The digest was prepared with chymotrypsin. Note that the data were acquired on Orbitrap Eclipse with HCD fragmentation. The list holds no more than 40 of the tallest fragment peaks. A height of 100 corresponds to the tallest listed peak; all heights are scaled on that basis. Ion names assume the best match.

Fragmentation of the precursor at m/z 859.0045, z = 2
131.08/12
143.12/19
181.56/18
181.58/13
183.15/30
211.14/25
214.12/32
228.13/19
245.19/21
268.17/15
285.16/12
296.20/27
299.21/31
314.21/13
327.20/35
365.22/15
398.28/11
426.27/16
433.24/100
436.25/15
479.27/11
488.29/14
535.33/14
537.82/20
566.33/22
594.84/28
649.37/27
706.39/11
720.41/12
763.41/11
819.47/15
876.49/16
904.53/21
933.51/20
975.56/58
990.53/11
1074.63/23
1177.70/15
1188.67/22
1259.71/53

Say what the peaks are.
245.19 = y2; 1177.70 = y14; 214.12 = b3; 327.20 = b4; 426.27 = b5; 904.53 = b11; 975.56 = b12; 1074.63 = b13; 1188.67 = b15; 1259.71 = b16; 299.21 = a4; 398.28 = a5; 228.13 = int GGL; 268.17 = int PGL; 285.16 = int AVGG; 365.22 = int PPGL; 436.25 = int PPGLA; 535.33 = int PPGLAV

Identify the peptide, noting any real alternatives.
{"VGGLVGGPPGLAVGGAVGGLL": 0.99}

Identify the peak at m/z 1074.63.
m/z 1074.63 is identified as b13, representing the first 13 residues (VGGLVGGPPGLAV), charge 1+.

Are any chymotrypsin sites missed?
3, C-terminal to L4, L11 and L20.

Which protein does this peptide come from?
Protein C19orf12 (C19orf12, Q9NSK7), residues 41 to 61.